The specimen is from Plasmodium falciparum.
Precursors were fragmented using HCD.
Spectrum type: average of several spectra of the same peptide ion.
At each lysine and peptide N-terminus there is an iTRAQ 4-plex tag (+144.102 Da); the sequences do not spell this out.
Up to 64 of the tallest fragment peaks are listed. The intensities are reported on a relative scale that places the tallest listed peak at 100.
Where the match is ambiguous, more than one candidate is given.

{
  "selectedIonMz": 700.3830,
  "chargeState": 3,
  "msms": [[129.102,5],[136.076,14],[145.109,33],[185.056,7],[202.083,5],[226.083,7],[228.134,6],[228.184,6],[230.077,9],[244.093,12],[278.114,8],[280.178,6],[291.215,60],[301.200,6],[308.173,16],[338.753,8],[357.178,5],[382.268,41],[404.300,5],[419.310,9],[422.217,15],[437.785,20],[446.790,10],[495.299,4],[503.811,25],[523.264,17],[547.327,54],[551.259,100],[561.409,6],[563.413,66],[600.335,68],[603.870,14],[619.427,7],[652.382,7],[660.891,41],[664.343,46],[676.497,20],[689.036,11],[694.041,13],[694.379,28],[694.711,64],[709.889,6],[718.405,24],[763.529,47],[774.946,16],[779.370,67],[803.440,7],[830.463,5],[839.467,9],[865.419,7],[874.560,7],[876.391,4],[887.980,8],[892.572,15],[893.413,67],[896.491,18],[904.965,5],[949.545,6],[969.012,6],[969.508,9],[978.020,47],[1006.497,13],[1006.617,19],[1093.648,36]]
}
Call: YNEIDNISNESIKK, very strong
Modifications: only the fixed ones; Theoretical neutral mass: 2098.1272 Da; Stretches of unproven order: none
Matched peaks: 136.076 = imm. Y, 145.109 = intact tag, 202.083 = int. SN, 226.083 = int. NE-H2O, 228.134 = int. NI, 230.077 = int. DN, 244.093 = int. NE, 280.178 = a_1, 291.215 = y_1, 308.173 = b_1, 338.753 = y_3++, 357.178 = int. NEI, 382.268 = y_4++, 422.217 = b_2, 437.785 = y_5-H2O++, 446.790 = y_5++, 495.299 = y_6-NH3++, 503.811 = y_6++, 523.264 = a_3, 547.327 = y_7++, 551.259 = b_3, 563.413 = y_2, 603.870 = y_8++, 652.382 = y_9-NH3++, 660.891 = y_9++, 664.343 = b_4, 676.497 = y_3, 694.379 = p-H2O+++, 694.711 = p-NH3+++, 709.889 = y_10-NH3++, 718.405 = y_10++, 763.529 = y_4, 774.946 = y_11++, 779.370 = b_5, 830.463 = y_12-H2O++, 839.467 = y_12++, 865.419 = a_6, 874.560 = y_5-H2O, 876.391 = b_6-NH3, 887.980 = y_13-NH3++, 892.572 = y_5, 893.413 = b_6, 896.491 = y_13++, 904.965 = b_13++, 1006.497 = b_7, 1006.617 = y_6, 1093.648 = y_7